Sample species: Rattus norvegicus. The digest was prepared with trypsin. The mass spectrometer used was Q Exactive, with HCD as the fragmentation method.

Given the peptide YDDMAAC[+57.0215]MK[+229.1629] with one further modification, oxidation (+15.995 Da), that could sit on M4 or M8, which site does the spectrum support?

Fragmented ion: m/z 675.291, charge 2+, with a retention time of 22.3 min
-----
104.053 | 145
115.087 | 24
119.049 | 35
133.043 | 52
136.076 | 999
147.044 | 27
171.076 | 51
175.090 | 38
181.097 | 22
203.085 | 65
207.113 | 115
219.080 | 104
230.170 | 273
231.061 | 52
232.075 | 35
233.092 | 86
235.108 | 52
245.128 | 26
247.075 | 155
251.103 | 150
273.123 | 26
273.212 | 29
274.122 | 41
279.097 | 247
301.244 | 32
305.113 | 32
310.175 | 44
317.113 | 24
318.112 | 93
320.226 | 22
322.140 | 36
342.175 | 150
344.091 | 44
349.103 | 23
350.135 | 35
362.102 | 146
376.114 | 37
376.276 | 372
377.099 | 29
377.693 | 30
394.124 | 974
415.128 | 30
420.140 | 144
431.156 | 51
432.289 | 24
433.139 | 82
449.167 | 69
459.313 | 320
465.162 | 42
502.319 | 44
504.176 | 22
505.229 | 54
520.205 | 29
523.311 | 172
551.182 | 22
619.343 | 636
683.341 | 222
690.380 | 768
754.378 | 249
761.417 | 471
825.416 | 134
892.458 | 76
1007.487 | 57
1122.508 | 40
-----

The site that agrees with y2 at 523.311, y3 at 683.341 and y4 at 754.378 is M8 and not M4. So it is M8: YDDMAAC[+57.0215]M[+15.9949]K[+229.1629].

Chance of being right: 0.99
Peak annotations:
ion	m/z
y1 +K[+229.1629]	376.276
y2 +M[+15.9949]	523.311
y3 +C[+57.0215]	683.341
y4 +A	754.378
y4++	377.693
y5 +A	825.416
b2 +YD	279.097
b3 +D	394.124
y2-CH4SO	459.313
y3-CH4SO	619.343
y4-CH4SO	690.380
y5-CH4SO	761.417
y6-CH4SO	892.458
y7-CH4SO	1007.487
y8-CH4SO	1122.508
b3-H2O	376.114
a2	251.103
int(MA-CO)	175.090
int(MA)	203.085
int(DM-CO)	219.080
int(DD)	231.061
int(AC[+57.0215])	232.075
int(DM)	247.075
int(MAA)	274.122
int(DMA)	318.112
int(DDM)	362.102
int(DDMA)	433.139
Imm-M	104.053
Imm-C(cam)	133.043
Imm-Y	136.076
intact tag	230.170